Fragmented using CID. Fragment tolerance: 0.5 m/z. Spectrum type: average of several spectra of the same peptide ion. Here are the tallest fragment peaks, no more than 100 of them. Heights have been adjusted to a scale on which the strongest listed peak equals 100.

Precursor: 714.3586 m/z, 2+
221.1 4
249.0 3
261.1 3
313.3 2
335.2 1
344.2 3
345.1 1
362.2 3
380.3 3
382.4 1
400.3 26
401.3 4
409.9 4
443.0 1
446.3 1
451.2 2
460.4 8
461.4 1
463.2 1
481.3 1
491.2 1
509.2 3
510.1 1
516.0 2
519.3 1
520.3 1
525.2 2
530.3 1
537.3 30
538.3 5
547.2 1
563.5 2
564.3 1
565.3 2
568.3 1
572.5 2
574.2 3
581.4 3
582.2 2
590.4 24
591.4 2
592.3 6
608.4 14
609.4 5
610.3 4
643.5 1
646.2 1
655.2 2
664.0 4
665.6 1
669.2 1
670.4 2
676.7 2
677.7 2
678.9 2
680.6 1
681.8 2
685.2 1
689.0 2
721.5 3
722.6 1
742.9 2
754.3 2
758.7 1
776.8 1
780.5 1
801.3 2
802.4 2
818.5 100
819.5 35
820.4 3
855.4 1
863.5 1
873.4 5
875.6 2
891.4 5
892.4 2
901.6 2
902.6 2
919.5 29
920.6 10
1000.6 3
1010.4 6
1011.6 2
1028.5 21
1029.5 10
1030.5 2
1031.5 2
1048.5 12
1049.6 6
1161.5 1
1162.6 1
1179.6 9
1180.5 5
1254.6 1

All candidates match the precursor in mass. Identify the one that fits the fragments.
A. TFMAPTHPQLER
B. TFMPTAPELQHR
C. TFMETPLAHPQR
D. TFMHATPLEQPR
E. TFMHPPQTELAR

TFMETPLAHPQR, option C. The b and y ions that match come to 9 for A, 8 for B, 21 for C, 11 for D and 8 for E.

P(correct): 99%
Explained peaks: 400.3 is y3, 537.3 is y4, 608.4 is y5, 721.5 is y6, 818.5 is y7, 409.9 is y7^2, 919.5 is y8, 460.4 is y8^2, 1048.5 is y9, 1179.6 is y10, 664.0 is y11^2, 249.0 is b2, 380.3 is b3, 509.2 is b4, 610.3 is b5, 820.4 is b7, 891.4 is b8, 1028.5 is b9, 362.2 is b3-H2O, 592.3 is b5-H2O, 802.4 is b7-H2O, 873.4 is b8-H2O, 1010.4 is b9-H2O, 221.1 is a2, 1000.6 is a9, 590.4 is y10^2 or y5-H2O, 401.3 is y3+i, 510.1 is b4+i, 538.3 is y4+i, 609.4 is y5+i, 722.6 is y6+i, 819.5 is y7+i, 892.4 is b8+i, 920.6 is y8+i, 1011.6 is b9-H2O+i, 1029.5 is b9+i, 1049.6 is y9+i, 1180.5 is y10+i